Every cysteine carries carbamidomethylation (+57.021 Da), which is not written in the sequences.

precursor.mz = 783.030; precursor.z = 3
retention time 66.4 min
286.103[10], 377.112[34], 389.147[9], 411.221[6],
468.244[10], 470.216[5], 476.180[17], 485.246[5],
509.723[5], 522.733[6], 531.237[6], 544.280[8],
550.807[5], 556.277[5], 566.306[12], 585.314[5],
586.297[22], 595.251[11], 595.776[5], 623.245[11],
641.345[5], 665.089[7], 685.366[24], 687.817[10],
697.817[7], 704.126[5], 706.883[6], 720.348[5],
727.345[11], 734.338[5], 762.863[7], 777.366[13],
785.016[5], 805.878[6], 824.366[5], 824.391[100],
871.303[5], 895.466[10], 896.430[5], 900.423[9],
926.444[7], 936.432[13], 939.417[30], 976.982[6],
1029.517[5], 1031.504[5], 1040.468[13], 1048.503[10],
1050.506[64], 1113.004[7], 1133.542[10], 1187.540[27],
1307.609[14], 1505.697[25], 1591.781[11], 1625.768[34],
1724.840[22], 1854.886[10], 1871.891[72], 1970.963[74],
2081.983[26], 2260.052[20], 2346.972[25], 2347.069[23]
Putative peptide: SCEVFVTHTVFTDPCVGTYK - almost certain
PTMs: only the fixed ones
Explained intensity: 70%
Bond coverage: 15 of 19
Order taken from the database: H8-T9, C15-V16, T18-K20
Explained peaks:
b3 377.112
CEV internal 389.147
y3 411.221
y4 468.244
y8++ 470.216
b4 476.180
FVTH internal 485.246
b9++ 531.237
a5 595.251
b5 623.245
y6 727.345
y13++ 762.863
precursor-NH3+++ 777.366
y7 824.391
y8 939.417
y17-H2O++ 976.982
y9 1040.468
y18++ 1050.506
y10 1187.540
b11 1307.609
b13-H2O 1505.697
y14 1625.768
y15 1724.840
y16-NH3 1854.886
y16 1871.891
y17 1970.963
y18-H2O 2081.983
y19 2260.052
precursor 2347.069

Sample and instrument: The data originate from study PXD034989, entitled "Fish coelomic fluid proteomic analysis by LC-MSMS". Proteins were cut into peptides with trypsin. Instrument of acquisition: timsTOF Pro.